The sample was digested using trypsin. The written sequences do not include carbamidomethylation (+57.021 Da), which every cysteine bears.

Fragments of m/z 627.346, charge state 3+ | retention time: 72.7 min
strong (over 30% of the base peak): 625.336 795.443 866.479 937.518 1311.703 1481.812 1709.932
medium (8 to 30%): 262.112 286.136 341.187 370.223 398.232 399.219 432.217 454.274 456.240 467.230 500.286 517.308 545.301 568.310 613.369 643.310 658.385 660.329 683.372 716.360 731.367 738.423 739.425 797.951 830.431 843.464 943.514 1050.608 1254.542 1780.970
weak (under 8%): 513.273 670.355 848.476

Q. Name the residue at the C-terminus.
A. That is lysine (K).

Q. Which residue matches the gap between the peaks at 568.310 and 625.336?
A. The gap equals 57.026 and corresponds to glycine (G), which has a residue mass of 57.021.

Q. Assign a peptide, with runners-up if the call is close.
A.
1. VADLGINFLAAGIGNIHGK 99%

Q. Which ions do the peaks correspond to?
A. b3 at 286.136, y3 at 341.187, y8^2+ at 398.232, b4 at 399.219, y4 at 454.274, b5 at 456.240, y5 at 568.310, y6 at 625.336, b7 at 683.372, y7 at 738.423, y8 at 795.443, y16^2+ at 797.951, b8 at 830.431, y9 at 866.479, y10 at 937.518, b9 at 943.514, y11 at 1050.608, y13 at 1311.703, y15 at 1481.812, y17 at 1709.932, y18 at 1780.970

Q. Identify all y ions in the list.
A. y3, y4, y5, y6, y7, y8, y9, y10, y11, y13, y15, y16, y17 and y18.

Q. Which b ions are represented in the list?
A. b3, b4, b5, b7, b8 and b9.

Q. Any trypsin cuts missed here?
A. It has none.

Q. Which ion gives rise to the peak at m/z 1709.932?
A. Assignment for m/z 1709.932: y17, i.e. the last 17 residues (DLGINFLAAGIGNIHGK), charge 1+.